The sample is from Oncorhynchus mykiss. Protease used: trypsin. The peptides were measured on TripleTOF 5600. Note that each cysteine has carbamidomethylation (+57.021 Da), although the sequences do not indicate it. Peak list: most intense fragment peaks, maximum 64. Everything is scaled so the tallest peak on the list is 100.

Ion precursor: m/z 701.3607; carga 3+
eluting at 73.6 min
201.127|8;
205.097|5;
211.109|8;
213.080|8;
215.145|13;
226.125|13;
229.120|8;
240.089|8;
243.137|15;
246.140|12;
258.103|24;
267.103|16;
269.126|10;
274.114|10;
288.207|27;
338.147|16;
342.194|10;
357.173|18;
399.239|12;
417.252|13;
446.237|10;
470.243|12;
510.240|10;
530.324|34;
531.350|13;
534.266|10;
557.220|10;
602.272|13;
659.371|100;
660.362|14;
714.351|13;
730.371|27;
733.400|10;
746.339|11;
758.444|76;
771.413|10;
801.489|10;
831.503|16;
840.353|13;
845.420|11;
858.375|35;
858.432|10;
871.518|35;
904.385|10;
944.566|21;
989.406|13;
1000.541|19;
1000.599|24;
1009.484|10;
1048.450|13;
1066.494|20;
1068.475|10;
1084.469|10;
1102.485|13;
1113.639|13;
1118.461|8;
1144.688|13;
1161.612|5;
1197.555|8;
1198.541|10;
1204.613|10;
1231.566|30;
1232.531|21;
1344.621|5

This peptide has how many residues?
Length: 18 residues.

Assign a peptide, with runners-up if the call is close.
ADAVEDKEMLELVELEIR (0.99)

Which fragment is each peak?
659.371 [y5] | 758.444 [y6] | 858.375 [b8] | 871.518 [y7] | 530.324 [y4] | 1231.566 [b11] | 288.207 [y2] | 258.103 [b3] | 1000.541 [y8] | 357.173 [b4] | 417.252 [y3] | 1102.485 [b10] | 840.353 [b8-H2O] | 989.406 [b9] | 1113.639 [y9] | 399.239 [y3-H2O] | 1084.469 [b10-H2O] | 1344.621 [b12]

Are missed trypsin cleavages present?
1 missed, following K7.

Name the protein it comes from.
Elongation factor Tu (LOC110487430, A0A8C7PEZ1), residues 191 to 208 (shared; other genes: 1).

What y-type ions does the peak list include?
y2, y3, y4, y5, y6, y7, y8 and y9.